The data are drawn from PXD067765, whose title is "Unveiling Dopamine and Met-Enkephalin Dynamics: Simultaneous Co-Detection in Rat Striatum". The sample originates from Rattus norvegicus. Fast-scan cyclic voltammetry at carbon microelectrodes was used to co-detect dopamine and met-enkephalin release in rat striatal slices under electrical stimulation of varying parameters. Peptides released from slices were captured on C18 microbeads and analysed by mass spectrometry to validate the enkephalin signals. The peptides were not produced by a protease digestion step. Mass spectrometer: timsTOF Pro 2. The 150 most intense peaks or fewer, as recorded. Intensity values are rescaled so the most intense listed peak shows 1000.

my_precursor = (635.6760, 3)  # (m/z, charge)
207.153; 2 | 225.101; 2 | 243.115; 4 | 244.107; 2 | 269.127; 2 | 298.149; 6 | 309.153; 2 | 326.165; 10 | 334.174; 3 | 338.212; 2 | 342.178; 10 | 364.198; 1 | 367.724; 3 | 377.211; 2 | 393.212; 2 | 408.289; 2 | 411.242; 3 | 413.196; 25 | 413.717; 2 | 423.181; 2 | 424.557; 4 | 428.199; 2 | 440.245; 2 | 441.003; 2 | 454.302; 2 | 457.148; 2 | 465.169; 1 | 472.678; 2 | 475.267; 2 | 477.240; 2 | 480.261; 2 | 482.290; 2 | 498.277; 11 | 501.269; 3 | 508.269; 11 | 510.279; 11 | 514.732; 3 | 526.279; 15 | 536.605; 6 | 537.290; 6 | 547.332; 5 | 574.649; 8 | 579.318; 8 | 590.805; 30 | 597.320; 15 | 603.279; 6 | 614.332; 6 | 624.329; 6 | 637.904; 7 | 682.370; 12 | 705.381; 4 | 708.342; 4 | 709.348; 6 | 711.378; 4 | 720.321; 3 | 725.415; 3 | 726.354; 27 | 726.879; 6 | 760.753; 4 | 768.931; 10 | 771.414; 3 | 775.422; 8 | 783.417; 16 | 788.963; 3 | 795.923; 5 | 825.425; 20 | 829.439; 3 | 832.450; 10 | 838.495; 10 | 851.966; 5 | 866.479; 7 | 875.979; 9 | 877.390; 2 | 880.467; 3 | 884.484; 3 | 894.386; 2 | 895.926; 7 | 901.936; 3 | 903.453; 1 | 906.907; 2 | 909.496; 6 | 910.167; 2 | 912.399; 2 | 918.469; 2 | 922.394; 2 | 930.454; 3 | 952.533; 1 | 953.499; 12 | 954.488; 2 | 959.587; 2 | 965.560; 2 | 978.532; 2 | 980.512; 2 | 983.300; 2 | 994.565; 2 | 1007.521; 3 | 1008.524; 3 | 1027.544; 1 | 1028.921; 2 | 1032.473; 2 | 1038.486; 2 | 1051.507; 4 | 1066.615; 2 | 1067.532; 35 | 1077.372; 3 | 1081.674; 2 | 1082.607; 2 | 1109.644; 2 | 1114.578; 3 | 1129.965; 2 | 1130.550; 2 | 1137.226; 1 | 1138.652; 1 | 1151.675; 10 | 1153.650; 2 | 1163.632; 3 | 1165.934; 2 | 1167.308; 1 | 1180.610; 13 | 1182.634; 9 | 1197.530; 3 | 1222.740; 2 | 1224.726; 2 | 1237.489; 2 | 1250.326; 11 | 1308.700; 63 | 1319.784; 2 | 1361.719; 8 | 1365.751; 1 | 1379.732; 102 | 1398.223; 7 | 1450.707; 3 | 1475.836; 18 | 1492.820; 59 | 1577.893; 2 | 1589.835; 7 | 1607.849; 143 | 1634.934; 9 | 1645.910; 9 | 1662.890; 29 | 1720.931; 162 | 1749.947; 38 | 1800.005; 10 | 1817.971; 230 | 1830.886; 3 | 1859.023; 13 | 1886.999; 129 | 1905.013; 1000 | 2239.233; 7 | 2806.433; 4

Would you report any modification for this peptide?
No modification to report.

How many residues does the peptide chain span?
17 amino acid residues.

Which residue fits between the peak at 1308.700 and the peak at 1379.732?
Peak-to-peak difference 71.032; matches alanine (A), residue mass 71.037.

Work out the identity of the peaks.
precursor 1905.013, y16 1817.971, y15 1720.931, y14 1607.849, y12 1379.732, y11 1308.700, y13 1492.820, b16 1749.947, y9 1067.532, y10++ 590.805, b15 1662.890, y6 726.354, b4 413.196, y7 825.425, b5 526.279, b6 597.320, y10 1180.610, y8 953.499, b5-H2O 508.269, internal PLD 326.165, b8 838.495, y16-H2O 1800.005, internal NQV 342.178, b15-NH3 1645.910, a15 1634.934, b6-H2O 579.318, y12-H2O 1361.719, b16-H2O++ 866.479, y14-H2O 1589.835, y16++ 909.496, y15-H2O++ 851.966, y14-NH3++ 795.923, y6-H2O 708.342, b7 725.415, b8-NH3++ 411.242, y8++ 477.240, y8 iso1 954.488, y2-H2O 225.101, b9 952.533

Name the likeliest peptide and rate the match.
SPLDLAKLNQVARQQSH 99%

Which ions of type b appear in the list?
b4, b5, b6, b7, b8, b9, b15 and b16.

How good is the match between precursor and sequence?
Theory gives m/z 635.6815; the error is then -8.7 ppm.